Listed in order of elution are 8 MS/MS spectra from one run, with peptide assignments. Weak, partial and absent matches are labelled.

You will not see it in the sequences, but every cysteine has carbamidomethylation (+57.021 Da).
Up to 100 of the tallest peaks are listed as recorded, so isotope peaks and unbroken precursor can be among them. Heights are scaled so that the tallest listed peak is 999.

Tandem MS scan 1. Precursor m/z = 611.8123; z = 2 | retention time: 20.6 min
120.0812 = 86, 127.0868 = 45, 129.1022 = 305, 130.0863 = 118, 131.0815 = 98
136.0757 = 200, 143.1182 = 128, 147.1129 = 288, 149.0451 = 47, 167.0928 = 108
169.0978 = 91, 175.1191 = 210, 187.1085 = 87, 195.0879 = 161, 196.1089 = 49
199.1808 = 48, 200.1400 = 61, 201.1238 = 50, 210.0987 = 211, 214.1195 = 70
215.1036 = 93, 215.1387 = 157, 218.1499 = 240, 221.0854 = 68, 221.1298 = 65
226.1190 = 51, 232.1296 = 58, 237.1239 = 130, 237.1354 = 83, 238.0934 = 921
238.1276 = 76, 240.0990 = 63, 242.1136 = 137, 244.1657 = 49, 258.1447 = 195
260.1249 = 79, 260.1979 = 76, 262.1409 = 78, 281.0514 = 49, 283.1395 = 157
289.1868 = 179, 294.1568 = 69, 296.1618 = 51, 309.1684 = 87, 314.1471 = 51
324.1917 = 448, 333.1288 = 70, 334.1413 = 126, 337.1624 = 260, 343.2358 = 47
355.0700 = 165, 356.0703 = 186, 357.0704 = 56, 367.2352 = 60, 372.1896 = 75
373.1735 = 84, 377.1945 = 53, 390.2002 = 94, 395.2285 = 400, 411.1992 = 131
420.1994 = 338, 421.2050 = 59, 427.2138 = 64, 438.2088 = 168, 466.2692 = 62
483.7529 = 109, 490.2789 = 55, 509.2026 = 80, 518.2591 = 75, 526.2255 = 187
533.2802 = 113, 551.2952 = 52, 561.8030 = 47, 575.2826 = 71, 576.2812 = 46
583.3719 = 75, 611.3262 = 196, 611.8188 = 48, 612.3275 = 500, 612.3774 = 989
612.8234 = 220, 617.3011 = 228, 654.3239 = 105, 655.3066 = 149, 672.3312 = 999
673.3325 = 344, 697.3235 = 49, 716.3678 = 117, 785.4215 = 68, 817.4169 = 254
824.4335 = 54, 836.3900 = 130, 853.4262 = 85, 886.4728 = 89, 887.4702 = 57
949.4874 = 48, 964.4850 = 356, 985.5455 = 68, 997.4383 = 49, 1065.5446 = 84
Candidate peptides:
- (carb)-GHVTIPGQQDK, 0.99
PTMs: carbamylation on the N-terminus; Bonds covered: 10 of 10; Taxon: Homo sapiens
Assigned peaks:
m/z 129.1022: y1-18
m/z 130.0863: y1-17
m/z 147.1129: y1
m/z 210.0987: a2
m/z 238.0934: b2
m/z 262.1409: y2
m/z 283.1395: int. PGQ
m/z 309.1684: a3
m/z 314.1471: int. GQQ
m/z 337.1624: b3
m/z 372.1896: y3-18
m/z 373.1735: y3-17
m/z 390.2002: y3
m/z 411.1992: int. PGQQ
m/z 420.1994: b4-18
m/z 421.2050: b4-18 M+1
m/z 438.2088: b4
m/z 518.2591: y4
m/z 526.2255: int. PGQQD
m/z 533.2802: b5-18
m/z 551.2952: b5
m/z 561.8030: y10^2
m/z 575.2826: y5
m/z 576.2812: y5 M+1
m/z 611.8188: precursor^2
m/z 654.3239: y6-18
m/z 655.3066: y6-17
m/z 672.3312: y6
m/z 673.3325: y6 M+1
m/z 785.4215: y7
m/z 886.4728: y8
m/z 887.4702: y8 M+1
m/z 985.5455: y9

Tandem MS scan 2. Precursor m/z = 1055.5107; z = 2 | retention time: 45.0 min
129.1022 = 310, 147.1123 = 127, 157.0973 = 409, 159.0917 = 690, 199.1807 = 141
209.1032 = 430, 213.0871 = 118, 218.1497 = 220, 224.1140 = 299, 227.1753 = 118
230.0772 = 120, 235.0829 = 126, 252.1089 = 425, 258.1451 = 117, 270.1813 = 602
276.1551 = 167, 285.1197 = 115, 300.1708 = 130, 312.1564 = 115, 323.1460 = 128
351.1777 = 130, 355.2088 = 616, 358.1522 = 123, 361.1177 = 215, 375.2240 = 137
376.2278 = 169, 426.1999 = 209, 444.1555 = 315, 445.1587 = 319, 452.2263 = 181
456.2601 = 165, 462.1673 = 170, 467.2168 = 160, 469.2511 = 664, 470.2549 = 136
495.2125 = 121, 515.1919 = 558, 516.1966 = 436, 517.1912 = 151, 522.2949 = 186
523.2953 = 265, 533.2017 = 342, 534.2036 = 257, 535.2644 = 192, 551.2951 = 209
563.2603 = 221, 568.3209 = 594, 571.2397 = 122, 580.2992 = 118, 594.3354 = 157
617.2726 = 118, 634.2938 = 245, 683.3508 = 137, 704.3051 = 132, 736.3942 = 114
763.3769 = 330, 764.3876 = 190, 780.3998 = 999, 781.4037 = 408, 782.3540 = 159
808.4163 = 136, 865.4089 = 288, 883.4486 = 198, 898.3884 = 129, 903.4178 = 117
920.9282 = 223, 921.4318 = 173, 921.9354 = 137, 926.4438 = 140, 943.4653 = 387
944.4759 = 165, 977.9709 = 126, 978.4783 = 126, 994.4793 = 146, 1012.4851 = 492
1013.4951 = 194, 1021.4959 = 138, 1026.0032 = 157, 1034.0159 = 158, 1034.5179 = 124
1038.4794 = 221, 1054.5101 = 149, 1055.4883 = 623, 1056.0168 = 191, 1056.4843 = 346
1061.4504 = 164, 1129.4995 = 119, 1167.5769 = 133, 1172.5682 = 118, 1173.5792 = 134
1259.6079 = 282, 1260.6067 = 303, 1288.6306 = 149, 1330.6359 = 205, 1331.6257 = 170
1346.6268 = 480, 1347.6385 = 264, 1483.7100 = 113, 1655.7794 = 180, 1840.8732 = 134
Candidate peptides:
- (carb)-IIWGNHSSTQYPDVNHAK, 0.99
PTMs: carbamylation on the N-terminus; Bonds covered: 15 of 17; Taxon: Homo sapiens
Assigned peaks:
m/z 129.1022: a1
m/z 147.1123: y1
m/z 157.0973: b1
m/z 159.0917: imm(W)
m/z 209.1032: int. HA
m/z 213.0871: int. PD
m/z 218.1497: y2
m/z 224.1140: int. NH-28
m/z 252.1089: int. NH
m/z 270.1813: b2
m/z 300.1708: int. IW
m/z 312.1564: int. PDV
m/z 323.1460: int. NHA
m/z 351.1777: int. VNH
m/z 355.2088: y3
m/z 358.1522: int. WGN
m/z 426.1999: int. PDVN
m/z 452.2263: y4-17
m/z 456.2601: b3
m/z 469.2511: y4
m/z 470.2549: y4 M+1
m/z 495.2125: int. WGNH
m/z 551.2951: y5-17
m/z 563.2603: int. PDVNH
m/z 568.3209: y5
m/z 634.2938: int. PDVNHA
m/z 683.3508: y6
m/z 763.3769: y7-17
m/z 780.3998: y7
m/z 781.4037: y7 M+1
m/z 920.9282: y16^2
m/z 921.4318: y16^2 M+1
m/z 921.9354: y16^2 M+2
m/z 926.4438: y8-17
m/z 943.4653: y8
m/z 944.4759: y8 M+1
m/z 1021.4959: b9-18
m/z 1172.5682: y10
m/z 1173.5792: y10 M+1
m/z 1259.6079: y11
m/z 1260.6067: y11 M+1
m/z 1346.6268: y12
m/z 1347.6385: y12 M+1
m/z 1483.7100: y13

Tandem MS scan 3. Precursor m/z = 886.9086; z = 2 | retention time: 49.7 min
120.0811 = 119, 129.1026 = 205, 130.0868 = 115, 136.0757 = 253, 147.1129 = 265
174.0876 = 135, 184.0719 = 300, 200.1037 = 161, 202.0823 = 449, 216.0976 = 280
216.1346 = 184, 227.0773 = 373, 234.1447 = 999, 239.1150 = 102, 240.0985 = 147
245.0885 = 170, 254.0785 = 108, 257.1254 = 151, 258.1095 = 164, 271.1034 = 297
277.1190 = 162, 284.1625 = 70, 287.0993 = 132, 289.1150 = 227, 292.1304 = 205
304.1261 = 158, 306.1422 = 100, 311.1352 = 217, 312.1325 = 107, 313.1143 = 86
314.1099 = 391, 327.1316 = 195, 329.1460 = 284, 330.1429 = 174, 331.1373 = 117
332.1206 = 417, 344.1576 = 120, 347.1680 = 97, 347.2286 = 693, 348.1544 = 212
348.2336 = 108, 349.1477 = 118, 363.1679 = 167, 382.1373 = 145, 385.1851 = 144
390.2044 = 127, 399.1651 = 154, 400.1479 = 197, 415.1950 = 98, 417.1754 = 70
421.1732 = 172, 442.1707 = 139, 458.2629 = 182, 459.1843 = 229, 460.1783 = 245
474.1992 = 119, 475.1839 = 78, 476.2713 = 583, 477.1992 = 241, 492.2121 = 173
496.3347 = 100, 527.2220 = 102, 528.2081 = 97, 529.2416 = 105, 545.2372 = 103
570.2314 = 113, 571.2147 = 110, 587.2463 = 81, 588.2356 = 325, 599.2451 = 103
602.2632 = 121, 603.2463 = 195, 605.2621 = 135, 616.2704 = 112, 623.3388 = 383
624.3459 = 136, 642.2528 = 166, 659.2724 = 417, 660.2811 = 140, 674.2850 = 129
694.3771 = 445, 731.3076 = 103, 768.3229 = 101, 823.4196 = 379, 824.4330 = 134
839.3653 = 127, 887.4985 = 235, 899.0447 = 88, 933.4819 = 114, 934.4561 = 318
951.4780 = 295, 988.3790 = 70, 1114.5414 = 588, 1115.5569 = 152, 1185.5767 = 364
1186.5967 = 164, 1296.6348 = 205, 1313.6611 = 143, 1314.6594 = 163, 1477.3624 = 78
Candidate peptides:
- DQSQQAYQEAFEISK picked at isotope +1, 0.80
- DQSQQ(deam)AYQEAFEISK, 0.05
Taxon: Homo sapiens
Assigned peaks for the leading candidate:
m/z 120.0811: imm(F)
m/z 129.1026: y1-18
m/z 130.0868: y1-17
m/z 136.0757: imm(Y)
m/z 147.1129: y1
m/z 216.0976: a2
m/z 216.1346: y2-18
m/z 234.1447: y2
m/z 311.1352: int. QEA-18
m/z 313.1143: b3-18
m/z 329.1460: int. QEA
m/z 330.1429: int. EAF-18
m/z 344.1576: int. QSQ
m/z 347.2286: y3
m/z 348.1544: int. EAF
m/z 348.2336: y3 M+1
m/z 363.1679: int. QAY
m/z 390.2044: int. FEI
m/z 415.1950: int. SQQA
m/z 421.1732: int. YQE
m/z 458.2629: y4-18
m/z 459.1843: b4
m/z 476.2713: y4
m/z 477.1992: int. EAFE
m/z 492.2121: int. AYQE
m/z 587.2463: b5
m/z 623.3388: y5
m/z 624.3459: y5 M+1
m/z 694.3771: y6
m/z 823.4196: y7
m/z 934.4561: y8-17
m/z 951.4780: y8
m/z 1114.5414: y9
m/z 1185.5767: y10

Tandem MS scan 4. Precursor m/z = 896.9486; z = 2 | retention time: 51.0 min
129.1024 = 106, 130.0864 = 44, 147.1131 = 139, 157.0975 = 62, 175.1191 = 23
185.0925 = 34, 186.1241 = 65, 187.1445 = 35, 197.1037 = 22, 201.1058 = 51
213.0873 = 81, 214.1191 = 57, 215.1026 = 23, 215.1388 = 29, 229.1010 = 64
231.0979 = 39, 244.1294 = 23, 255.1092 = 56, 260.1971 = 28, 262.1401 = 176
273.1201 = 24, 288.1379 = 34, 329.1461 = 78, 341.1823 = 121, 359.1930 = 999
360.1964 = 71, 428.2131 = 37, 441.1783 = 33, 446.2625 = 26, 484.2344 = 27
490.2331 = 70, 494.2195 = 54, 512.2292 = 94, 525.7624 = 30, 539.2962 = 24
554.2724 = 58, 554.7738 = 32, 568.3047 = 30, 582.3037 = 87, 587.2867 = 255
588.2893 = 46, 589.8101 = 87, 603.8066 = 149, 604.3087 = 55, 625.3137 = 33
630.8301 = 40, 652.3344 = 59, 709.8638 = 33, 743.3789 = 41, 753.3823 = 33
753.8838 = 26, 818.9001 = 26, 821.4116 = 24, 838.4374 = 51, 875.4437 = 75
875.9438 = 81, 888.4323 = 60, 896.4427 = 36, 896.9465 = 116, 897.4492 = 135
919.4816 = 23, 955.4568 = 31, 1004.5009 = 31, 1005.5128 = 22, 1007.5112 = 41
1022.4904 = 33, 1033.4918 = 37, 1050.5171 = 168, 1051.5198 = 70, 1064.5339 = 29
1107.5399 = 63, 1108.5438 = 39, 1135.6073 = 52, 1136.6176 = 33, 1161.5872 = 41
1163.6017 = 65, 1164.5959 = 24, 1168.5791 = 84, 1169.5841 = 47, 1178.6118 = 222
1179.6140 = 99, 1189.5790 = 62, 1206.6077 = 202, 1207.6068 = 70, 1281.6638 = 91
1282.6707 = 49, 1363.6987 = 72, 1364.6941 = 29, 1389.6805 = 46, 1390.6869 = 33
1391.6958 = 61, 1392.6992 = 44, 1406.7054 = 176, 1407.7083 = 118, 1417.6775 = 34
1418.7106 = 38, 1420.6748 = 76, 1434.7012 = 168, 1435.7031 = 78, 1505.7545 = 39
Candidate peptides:
- (carb)-LMSHLGRPDGVPMPDK, 0.99
PTMs: carbamylation on the N-terminus; Bonds covered: 13 of 15
Assigned peaks:
m/z 129.1024: a1
m/z 130.0864: y1-17
m/z 147.1131: y1
m/z 157.0975: b1
m/z 185.0925: int. PD-28
m/z 201.1058: int. PM-28
m/z 213.0873: int. PD
m/z 229.1010: int. PM
m/z 244.1294: y2-18
m/z 262.1401: y2
m/z 288.1379: b2
m/z 341.1823: y3-18
m/z 359.1930: y3
m/z 360.1964: y3 M+1
m/z 441.1783: int. PMPD
m/z 484.2344: a4
m/z 490.2331: y4
m/z 494.2195: b4-18
m/z 512.2292: b4
m/z 525.7624: b9^2
m/z 554.2724: b10^2
m/z 554.7738: b10^2 M+1
m/z 587.2867: y5
m/z 588.2893: y5 M+1
m/z 603.8066: b11^2
m/z 604.3087: b11^2 M+1
m/z 625.3137: b5
m/z 652.3344: b12^2
m/z 709.8638: y13^2
m/z 743.3789: y7
m/z 753.3823: y14^2
m/z 753.8838: y14^2 M+1
m/z 818.9001: y15^2
m/z 821.4116: b7-17
m/z 838.4374: b7
m/z 888.4323: precursor-17^2
m/z 896.9465: precursor^2
m/z 897.4492: precursor^2 M+1
m/z 955.4568: y9
m/z 1033.4918: b9-17
m/z 1050.5171: b9
m/z 1051.5198: b9 M+1
m/z 1107.5399: b10
m/z 1108.5438: b10 M+1
m/z 1168.5791: y11
m/z 1169.5841: y11 M+1
m/z 1178.6118: a11
m/z 1179.6140: a11 M+1
m/z 1189.5790: b11-17
m/z 1206.6077: b11
m/z 1207.6068: b11 M+1
m/z 1281.6638: y12
m/z 1282.6707: y12 M+1
m/z 1406.7054: a13
m/z 1407.7083: a13 M+1
m/z 1417.6775: b13-17
m/z 1418.7106: y13
m/z 1434.7012: b13
m/z 1435.7031: b13 M+1
m/z 1505.7545: y14
Further peaks fit a co-eluting peptide: NVDVVLEDTCTVGEIK (2+), giving b2 214.1191, y2 260.1971, b3 329.1461, b4 428.2131, y4 446.2625, y9 1022.4904

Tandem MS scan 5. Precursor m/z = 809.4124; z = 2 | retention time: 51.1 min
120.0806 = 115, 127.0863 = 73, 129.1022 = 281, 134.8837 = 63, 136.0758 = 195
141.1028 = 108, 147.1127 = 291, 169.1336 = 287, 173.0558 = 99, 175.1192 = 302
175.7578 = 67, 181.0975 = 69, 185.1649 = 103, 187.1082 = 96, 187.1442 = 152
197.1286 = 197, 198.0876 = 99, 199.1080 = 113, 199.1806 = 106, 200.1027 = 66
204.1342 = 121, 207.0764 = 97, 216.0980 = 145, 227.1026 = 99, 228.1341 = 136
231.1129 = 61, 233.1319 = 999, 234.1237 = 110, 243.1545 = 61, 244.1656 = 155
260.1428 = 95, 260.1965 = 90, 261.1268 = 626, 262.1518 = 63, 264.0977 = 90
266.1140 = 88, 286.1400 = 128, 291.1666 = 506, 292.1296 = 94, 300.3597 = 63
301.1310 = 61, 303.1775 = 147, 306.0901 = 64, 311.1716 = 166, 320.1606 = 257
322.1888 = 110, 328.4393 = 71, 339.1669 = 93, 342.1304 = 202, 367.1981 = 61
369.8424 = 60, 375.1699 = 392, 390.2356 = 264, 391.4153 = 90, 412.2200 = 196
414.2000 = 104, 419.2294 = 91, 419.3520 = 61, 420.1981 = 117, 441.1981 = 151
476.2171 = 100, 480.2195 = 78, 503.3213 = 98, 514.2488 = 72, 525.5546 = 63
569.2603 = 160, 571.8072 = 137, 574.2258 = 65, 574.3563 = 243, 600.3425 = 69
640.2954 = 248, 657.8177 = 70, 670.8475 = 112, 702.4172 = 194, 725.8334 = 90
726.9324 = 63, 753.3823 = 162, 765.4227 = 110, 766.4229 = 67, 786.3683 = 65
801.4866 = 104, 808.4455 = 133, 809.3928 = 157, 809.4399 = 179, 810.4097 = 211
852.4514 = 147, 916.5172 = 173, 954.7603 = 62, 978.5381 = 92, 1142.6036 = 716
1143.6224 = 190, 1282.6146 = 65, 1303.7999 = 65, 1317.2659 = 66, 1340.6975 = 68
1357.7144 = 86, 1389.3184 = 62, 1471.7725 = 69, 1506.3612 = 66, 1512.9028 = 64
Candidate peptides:
- M(ox)LNTPEDVQALVSGK, 0.99
PTMs: oxidation on M1; Bonds covered: 12 of 14; Taxon: Homo sapiens
Assigned peaks:
m/z 129.1022: y1-18
m/z 147.1127: y1
m/z 187.1082: y2-17
m/z 197.1286: b2-64
m/z 204.1342: y2
m/z 233.1319: a2
m/z 261.1268: b2
m/z 291.1666: y3
m/z 311.1716: b3-64
m/z 342.1304: int. PED
m/z 375.1699: b3
m/z 390.2356: y4
m/z 412.2200: b4-64
m/z 414.2000: int. DVQA
m/z 441.1981: int. PEDV
m/z 476.2171: b4
m/z 503.3213: y5
m/z 569.2603: int. PEDVQ
m/z 571.8072: y11^2
m/z 574.3563: y6
m/z 640.2954: int. PEDVQA
m/z 702.4172: y7
m/z 801.4866: y8
m/z 916.5172: y9
m/z 1142.6036: y11

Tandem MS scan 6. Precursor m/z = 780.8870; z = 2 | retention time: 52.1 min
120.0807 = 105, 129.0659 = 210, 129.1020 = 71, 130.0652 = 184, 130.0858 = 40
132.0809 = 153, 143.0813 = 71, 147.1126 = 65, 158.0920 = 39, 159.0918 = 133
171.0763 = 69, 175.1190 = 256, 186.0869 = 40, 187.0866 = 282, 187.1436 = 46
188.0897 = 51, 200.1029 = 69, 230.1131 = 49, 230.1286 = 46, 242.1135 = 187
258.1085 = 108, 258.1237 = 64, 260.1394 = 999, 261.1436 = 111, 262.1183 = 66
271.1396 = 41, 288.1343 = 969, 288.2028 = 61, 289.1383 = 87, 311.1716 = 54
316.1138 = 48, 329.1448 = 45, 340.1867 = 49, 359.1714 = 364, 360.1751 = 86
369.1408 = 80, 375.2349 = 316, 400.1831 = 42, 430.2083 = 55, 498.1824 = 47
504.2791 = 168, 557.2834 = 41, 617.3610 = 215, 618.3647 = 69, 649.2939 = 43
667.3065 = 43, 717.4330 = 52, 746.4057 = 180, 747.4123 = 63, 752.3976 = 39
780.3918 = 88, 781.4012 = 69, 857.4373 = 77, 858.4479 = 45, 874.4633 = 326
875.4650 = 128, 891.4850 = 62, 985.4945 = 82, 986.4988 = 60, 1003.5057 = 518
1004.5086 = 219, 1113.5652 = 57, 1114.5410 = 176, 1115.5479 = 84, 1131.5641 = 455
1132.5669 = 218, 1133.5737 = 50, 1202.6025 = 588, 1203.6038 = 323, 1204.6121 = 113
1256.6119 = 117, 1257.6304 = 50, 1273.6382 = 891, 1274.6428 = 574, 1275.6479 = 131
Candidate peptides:
- TWAAQEQELESLR, 0.99
PTMs: none; Bonds covered: 11 of 12; Taxon: Homo sapiens
Assigned peaks:
m/z 143.0813: int. AA
m/z 158.0920: y1-17
m/z 159.0918: imm(W)
m/z 175.1190: y1
m/z 200.1029: int. AQ
m/z 230.1131: int. QE-28
m/z 230.1286: int. WA-28
m/z 258.1085: int. QE
m/z 258.1237: int. WA
m/z 260.1394: a2
m/z 261.1436: a2 M+1
m/z 271.1396: int. AAQ
m/z 288.1343: b2
m/z 288.2028: y2
m/z 289.1383: b2 M+1
m/z 329.1448: int. AQE
m/z 359.1714: b3
m/z 360.1751: b3 M+1
m/z 375.2349: y3
m/z 400.1831: int. AAQE
m/z 430.2083: b4
m/z 504.2791: y4
m/z 557.2834: y9-18^2
m/z 617.3610: y5
m/z 618.3647: y5 M+1
m/z 746.4057: y6
m/z 747.4123: y6 M+1
m/z 857.4373: y7-17
m/z 858.4479: y7-17 M+1
m/z 874.4633: y7
m/z 875.4650: y7 M+1
m/z 985.4945: y8-18
m/z 986.4988: y8-18 M+1
m/z 1003.5057: y8
m/z 1004.5086: y8 M+1
m/z 1114.5410: y9-17
m/z 1115.5479: y9-17 M+1
m/z 1131.5641: y9
m/z 1132.5669: y9 M+1
m/z 1133.5737: y9 M+2
m/z 1202.6025: y10
m/z 1203.6038: y10 M+1
m/z 1204.6121: y10 M+2
m/z 1256.6119: y11-17
m/z 1273.6382: y11
m/z 1274.6428: y11 M+1
m/z 1275.6479: y11 M+2

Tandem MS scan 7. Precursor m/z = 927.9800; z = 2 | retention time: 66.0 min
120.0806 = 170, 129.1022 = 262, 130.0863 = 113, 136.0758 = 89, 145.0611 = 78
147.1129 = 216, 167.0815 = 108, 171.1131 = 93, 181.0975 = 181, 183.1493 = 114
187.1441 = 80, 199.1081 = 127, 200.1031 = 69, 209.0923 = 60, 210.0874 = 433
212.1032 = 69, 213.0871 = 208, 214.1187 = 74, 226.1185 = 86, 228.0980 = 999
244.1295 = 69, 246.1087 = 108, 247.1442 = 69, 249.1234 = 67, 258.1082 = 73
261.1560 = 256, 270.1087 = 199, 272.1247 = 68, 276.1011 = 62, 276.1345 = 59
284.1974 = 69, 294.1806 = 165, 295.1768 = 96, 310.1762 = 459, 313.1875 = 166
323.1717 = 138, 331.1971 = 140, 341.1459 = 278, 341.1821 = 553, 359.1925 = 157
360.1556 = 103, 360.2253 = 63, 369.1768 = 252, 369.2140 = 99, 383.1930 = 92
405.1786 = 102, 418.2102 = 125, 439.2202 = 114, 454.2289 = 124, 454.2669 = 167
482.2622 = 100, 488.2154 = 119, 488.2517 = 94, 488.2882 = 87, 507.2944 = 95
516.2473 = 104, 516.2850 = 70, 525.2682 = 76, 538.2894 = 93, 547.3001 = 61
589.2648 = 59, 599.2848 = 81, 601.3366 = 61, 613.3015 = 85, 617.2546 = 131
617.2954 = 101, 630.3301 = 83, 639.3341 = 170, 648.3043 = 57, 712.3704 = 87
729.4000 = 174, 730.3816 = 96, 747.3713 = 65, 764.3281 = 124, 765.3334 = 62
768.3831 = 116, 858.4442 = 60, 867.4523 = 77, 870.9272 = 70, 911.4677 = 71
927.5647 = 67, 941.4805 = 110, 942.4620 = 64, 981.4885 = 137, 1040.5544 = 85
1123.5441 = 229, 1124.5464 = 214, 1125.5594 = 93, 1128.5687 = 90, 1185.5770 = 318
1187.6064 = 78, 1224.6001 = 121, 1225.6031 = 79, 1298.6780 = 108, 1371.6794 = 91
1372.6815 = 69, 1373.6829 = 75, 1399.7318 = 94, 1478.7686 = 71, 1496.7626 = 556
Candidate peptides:
- (carb)-TTIPTIGFNVETVEYK, 0.99
PTMs: carbamylation on the N-terminus; Bonds covered: 15 of 15
Assigned peaks:
m/z 120.0806: imm(F)
m/z 129.1022: y1-18
m/z 130.0863: y1-17
m/z 136.0758: imm(Y)
m/z 145.0611: b1
m/z 147.1129: y1
m/z 228.0980: b2-18
m/z 246.1087: b2
m/z 310.1762: y2
m/z 331.1971: a3
m/z 341.1821: b3-18
m/z 359.1925: b3
m/z 369.2140: int. PTIG
m/z 418.2102: int. GFNV
m/z 439.2202: y3
m/z 516.2850: int. PTIGF
m/z 538.2894: y4
m/z 630.3301: int. PTIGFN
m/z 639.3341: y5
m/z 768.3831: y6
m/z 867.4523: y7
m/z 981.4885: y8
m/z 1128.5687: y9
m/z 1185.5770: y10
m/z 1298.6780: y11
m/z 1399.7318: y12
m/z 1478.7686: y13-18
m/z 1496.7626: y13

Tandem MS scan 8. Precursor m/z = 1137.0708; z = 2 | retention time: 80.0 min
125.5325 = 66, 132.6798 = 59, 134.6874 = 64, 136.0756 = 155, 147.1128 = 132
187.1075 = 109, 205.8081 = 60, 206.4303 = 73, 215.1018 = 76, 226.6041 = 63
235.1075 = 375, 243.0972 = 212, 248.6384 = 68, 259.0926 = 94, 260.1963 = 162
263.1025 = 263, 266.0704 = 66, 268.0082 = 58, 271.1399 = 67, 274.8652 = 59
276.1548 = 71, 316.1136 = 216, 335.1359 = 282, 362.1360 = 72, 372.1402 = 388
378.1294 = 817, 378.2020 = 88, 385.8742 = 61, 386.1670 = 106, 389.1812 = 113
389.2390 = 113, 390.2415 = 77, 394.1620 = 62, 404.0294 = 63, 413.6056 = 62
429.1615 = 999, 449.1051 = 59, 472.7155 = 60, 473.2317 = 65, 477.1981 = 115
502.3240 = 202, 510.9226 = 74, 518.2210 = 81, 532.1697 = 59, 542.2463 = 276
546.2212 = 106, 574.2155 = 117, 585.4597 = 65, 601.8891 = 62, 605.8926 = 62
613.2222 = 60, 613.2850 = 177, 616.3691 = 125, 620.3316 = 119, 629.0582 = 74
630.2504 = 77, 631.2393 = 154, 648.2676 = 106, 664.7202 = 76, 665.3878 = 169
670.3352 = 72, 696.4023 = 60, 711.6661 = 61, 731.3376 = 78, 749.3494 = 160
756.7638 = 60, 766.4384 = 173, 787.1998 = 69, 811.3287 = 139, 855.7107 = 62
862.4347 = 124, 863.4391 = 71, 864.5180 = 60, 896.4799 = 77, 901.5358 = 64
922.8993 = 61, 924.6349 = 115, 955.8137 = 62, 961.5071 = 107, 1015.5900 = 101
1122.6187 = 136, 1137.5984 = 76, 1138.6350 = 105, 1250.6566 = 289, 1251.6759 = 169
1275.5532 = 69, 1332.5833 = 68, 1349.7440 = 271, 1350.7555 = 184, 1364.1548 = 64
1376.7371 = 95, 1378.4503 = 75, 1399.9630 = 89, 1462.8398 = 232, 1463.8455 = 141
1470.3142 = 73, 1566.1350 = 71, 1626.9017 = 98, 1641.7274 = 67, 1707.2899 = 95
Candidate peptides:
- N(deam)FDVNGYIVGANIETYLLEK, 0.99
PTMs: deamidation on N1; Bonds covered: 14 of 19; Taxon: Homo sapiens
Assigned peaks:
m/z 136.0756: imm(Y)
m/z 147.1128: y1
m/z 235.1075: a2
m/z 263.1025: b2
m/z 271.1399: int. VNG
m/z 276.1548: y2
m/z 335.1359: int. NGY
m/z 378.1294: b3
m/z 378.2020: int. TYL
m/z 386.1670: int. DVNG
m/z 389.2390: y3
m/z 390.2415: int. YLL
m/z 394.1620: int. ETY
m/z 477.1981: b4
m/z 502.3240: y4
m/z 574.2155: b5-17
m/z 630.2504: b6-18
m/z 631.2393: b6-17
m/z 648.2676: b6
m/z 665.3878: y5
m/z 766.4384: y6
m/z 811.3287: b7
m/z 1122.6187: y9
m/z 1250.6566: y11
m/z 1349.7440: y12
m/z 1350.7555: y12 M+1
m/z 1462.8398: y13
m/z 1463.8455: y13 M+1

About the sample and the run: The sample material stems from Homo sapiens. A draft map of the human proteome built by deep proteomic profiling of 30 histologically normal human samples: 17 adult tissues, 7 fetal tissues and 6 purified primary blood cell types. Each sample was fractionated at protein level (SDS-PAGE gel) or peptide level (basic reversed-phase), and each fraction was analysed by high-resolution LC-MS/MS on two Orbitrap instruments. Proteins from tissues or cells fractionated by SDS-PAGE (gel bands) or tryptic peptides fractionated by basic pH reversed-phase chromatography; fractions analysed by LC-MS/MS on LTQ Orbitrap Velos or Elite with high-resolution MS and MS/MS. Sample conditions: clinical group: histologically normal; time: adult; material: monocytes; extract: basic reversed-phase peptide fractionation; method: basic reversed-phase fractionation, LTQ Orbitrap Elite; fraction: 23. MS/MS fragmentation: HCD.